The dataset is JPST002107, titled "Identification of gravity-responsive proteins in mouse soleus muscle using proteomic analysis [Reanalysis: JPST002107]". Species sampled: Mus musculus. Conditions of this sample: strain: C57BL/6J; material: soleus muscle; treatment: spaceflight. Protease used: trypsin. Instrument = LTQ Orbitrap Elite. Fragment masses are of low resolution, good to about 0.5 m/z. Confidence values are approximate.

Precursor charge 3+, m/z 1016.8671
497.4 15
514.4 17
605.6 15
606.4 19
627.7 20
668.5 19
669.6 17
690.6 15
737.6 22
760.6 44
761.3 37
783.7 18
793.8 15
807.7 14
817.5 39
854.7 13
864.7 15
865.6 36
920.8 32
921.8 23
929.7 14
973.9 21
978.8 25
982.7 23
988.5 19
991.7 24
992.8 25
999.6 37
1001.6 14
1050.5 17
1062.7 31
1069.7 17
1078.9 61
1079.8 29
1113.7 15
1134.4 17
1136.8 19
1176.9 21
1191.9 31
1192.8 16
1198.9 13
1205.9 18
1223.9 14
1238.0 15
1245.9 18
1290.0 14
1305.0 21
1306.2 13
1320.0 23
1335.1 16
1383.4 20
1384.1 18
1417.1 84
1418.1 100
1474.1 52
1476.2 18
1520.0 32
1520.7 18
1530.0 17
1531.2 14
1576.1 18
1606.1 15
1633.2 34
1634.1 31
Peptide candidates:
- KVADALANAAGH(cam)LDDLPGALSALSDLHAHK: 0.25
- (cam)-KVADALANAAGHLDDLPGALSALSDLHAHK: 0.20
- KVADALANAAGHLDD(cam)LPGALSALSDLHAHK: 0.10
- KVADALANAAGHLD(cam)DLPGALSALSDLHAHK: 0.10
The fragments leave the site open.
Observed mass: 3047.579 Da
Annotated peaks for the leading candidate: y5 = 605.6 | y7 = 807.7 | y8 = 920.8 | y9 = 991.7 | y10 = 1078.9 | y11 = 1191.9 | y13 = 1320.0 | y14 = 1417.1 | y15 = 1530.0 | y20^2 = 1062.7 | b8 = 783.7 | b9 = 854.7 | b11 = 982.7 | b12 = 1176.9 | b13 = 1290.0 | b15 = 1520.0 | b15^2 = 760.6 | b16 = 1633.2 | b17^2 = 865.6 | b19^2 = 929.7 | b28^2 = 1383.4 | y12-NH3 = 1245.9 | y8 13C = 921.8 | y10 13C = 1079.8 | y11 13C = 1192.8 | y15 13C = 1531.2 | b16 13C = 1634.1